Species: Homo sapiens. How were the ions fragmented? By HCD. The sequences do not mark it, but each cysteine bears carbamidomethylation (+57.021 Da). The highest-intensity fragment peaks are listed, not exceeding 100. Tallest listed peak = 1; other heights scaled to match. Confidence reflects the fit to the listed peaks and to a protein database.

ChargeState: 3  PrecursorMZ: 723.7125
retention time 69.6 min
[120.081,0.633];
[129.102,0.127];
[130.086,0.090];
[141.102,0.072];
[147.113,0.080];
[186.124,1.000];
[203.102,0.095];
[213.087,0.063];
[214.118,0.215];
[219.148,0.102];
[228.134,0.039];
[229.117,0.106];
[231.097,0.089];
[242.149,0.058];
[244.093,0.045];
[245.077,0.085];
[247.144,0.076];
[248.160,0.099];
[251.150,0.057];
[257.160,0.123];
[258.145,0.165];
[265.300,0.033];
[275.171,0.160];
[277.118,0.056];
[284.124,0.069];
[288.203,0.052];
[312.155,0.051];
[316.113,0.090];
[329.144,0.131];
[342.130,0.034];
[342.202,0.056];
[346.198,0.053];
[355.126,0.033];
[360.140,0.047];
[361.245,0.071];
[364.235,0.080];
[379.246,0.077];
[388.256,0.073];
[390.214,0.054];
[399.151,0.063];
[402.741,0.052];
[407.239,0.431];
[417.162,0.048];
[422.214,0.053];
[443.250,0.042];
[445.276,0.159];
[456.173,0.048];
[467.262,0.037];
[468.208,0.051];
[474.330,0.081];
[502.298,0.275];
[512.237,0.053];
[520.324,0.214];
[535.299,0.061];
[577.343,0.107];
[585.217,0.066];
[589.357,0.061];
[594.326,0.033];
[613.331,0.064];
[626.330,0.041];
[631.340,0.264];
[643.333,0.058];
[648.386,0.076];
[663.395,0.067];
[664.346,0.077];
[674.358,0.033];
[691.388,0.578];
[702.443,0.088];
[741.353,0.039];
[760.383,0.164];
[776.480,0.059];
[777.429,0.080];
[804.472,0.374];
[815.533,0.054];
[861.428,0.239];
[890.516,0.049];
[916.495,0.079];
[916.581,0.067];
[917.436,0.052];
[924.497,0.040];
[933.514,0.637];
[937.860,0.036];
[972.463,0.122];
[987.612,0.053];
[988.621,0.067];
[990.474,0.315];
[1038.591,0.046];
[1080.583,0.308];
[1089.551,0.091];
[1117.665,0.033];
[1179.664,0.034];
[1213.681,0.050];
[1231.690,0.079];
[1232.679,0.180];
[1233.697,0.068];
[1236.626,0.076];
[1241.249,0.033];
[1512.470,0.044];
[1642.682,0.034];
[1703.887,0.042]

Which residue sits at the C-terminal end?
Lysine, written K.

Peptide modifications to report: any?
Yes - carbamylation on the N-terminus.

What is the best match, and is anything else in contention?
#1 (+43.01)-ILHLGNIEFVETEEGGLQK - 0.99

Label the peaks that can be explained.
mz,ion
120.081,imm F
129.102,a1
130.086,y1-17
147.113,y1
203.102,ET-28 internal
213.087,ET-18 internal
219.148,FV-28 internal
228.134,NI internal
229.117,VE internal
231.097,ET internal
242.149,LQ internal
244.093,EGG internal
247.144,FV internal
251.150,LH internal
257.160,y2-18
258.145,y2-17
275.171,y2
277.118,EF internal
316.113,EEG internal
342.130,ETE-18 internal
346.198,b6^2+
360.140,ETE internal
364.235,LHL internal
379.246,a3
388.256,y3
402.741,b7^2+
407.239,b3
417.162,TEEG internal
422.214,y8-18^2+
445.276,y4
467.262,b8^2+
502.298,y5
520.324,b4
577.343,b5
613.331,y6-18
631.340,y6
663.395,a6
674.358,b6-17
691.388,b6
760.383,y7
776.480,a7
804.472,b7
861.428,y8
916.495,b8-17
933.514,b8
972.463,y9-18
990.474,y9
1080.583,b9
1089.551,y10

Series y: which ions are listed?
y1, y2, y3, y4, y5, y6, y7, y8, y9 and y10.